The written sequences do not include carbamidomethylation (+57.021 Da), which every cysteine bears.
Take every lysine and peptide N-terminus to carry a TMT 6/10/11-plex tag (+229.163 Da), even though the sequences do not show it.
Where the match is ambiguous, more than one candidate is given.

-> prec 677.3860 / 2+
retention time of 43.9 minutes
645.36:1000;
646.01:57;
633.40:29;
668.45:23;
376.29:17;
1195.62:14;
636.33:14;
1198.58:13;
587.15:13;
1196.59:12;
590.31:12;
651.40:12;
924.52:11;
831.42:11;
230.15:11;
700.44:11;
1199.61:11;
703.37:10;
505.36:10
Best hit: SLCIQM[Oxidation]K [probable]
Modified residues: oxidation on M6; Elemental formula: C52[13C]8H106N12[15N]2O16S2; Error: +0.9 ppm; Explained intensity: 9%; Bond coverage: 4 of 6; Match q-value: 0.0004; Source protein: Unconventional myosin-XVIIIa (MYO18A, Q92614); Protein's organism: Homo sapiens
Annotation: 376.29 = y1, 590.31 = b3, 633.40 = y3-H2O, 651.40 = y3, 668.45 = precursor-H2O++, 703.37 = b4, 831.42 = b5

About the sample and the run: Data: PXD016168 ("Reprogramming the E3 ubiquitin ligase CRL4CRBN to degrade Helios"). Taxonomy: Homo sapiens. Sample details: run type: fraction series; strain: Jurkat; material: cells; health: T-cell acute lymphoblastic leukemia cell line; time: 4 hours; tmt channels: vehicle (DMSO) x3, ALV1 1 µM, ALV2 1 µM; fraction: 3. Proteins were cut into peptides with trypsin. Spectra were recorded on Orbitrap Fusion Lumos using CID fragmentation. Low-resolution MS/MS; allow 0.5 m/z on fragment masses.